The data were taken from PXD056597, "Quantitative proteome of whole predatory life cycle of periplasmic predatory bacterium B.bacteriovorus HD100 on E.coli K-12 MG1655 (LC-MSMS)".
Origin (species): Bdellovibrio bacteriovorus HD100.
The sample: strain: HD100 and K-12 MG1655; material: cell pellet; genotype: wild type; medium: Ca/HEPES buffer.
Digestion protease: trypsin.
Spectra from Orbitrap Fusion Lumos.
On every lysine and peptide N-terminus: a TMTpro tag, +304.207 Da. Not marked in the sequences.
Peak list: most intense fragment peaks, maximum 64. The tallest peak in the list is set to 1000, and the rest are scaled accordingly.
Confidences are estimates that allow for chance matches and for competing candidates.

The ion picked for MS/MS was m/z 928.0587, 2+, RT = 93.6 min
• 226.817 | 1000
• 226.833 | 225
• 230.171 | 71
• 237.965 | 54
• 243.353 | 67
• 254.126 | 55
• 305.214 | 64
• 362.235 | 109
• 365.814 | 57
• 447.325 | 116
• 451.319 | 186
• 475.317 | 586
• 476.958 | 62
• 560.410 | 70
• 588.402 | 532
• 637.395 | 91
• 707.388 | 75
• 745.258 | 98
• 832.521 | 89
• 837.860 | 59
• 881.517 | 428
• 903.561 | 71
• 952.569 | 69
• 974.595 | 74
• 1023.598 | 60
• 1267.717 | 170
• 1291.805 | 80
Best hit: GLIPFAAPFWK
Probability correct: 0.99
Mods: only the fixed ones | Calculated monoisotopic mass: 1854.1053 Da | Mass error: -1.3 ppm | Share of listed intensity explained: 57% | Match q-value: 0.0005 | Organism: Bdellovibrio bacteriovorus | Precursor neutral mass: 1854.103 Da | Order not shown by the fragments: P4-F5, P8-F9
Peaks accounted for: intact tag 305.214, b1+ 362.235, a2+ 447.325, y1+ 451.319, b2+ 475.317, a3+ 560.410, b3+ 588.402, y2+ 637.395, b5+ 832.521, y4+ 881.517, b6+ 903.561, b7+ 974.595, y6+ 1023.598, y8+ 1267.717